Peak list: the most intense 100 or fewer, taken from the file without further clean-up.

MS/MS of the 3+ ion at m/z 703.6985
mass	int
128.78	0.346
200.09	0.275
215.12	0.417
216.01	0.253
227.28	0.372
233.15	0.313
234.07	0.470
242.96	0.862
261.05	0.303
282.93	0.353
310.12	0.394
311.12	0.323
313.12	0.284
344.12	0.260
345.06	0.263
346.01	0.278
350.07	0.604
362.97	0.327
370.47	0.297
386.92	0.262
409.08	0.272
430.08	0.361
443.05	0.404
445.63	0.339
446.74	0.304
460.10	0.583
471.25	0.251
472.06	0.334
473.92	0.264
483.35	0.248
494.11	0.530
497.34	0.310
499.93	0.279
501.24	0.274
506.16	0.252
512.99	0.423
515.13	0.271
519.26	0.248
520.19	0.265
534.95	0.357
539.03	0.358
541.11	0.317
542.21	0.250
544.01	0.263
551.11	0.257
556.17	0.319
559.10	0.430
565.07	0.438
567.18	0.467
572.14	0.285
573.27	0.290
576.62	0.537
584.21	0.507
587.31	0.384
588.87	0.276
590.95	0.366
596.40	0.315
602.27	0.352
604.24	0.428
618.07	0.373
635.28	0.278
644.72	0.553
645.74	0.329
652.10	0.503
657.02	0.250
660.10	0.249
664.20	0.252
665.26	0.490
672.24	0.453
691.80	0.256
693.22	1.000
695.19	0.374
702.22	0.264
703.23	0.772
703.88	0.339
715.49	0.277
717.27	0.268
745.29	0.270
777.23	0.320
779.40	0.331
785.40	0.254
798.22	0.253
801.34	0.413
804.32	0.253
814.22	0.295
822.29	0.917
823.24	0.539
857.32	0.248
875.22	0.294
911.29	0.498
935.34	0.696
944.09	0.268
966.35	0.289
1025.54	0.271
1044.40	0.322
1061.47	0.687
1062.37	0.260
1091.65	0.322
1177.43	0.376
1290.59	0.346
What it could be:
  LETTQVFLELLEAQMESK (firm)
Modifications: none; Elemental formula: C93H153N21O32S; Calculated mass: 2108.0711 Da; Bond coverage: 13 of 17; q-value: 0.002; Organism: Trichodesmium erythraeum; Order not shown by the fragments: L1-E2, T4-Q5, A13-Q14, S17-K18
Ions assigned: 215.12 (a2), 234.07 (y2), 242.96 (b2), 344.12 (b3), 345.06 (y3-H2O), 362.97 (y3), 494.11 (y4), 573.27 (b5), 635.28 (b11-H2O²⁺), 644.72 (b11²⁺), 672.24 (b6), 693.22 (y6), 801.34 (b7-H2O), 804.32 (y7-H2O), 822.29 (y7), 823.24 (y7 iso1), 935.34 (y8), 1061.47 (b9), 1062.37 (b9 iso1), 1177.43 (y10), 1290.59 (y11)

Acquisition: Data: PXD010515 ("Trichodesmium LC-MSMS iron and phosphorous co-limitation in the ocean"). organism=Trichodesmium erythraeum IMS101. Recorded for this sample: strain: IMS101. Enzyme: trypsin. The mass spectrometer used for acquisition was Orbitrap Fusion. Fragments were measured at unit resolution, so match them within 0.5 m/z.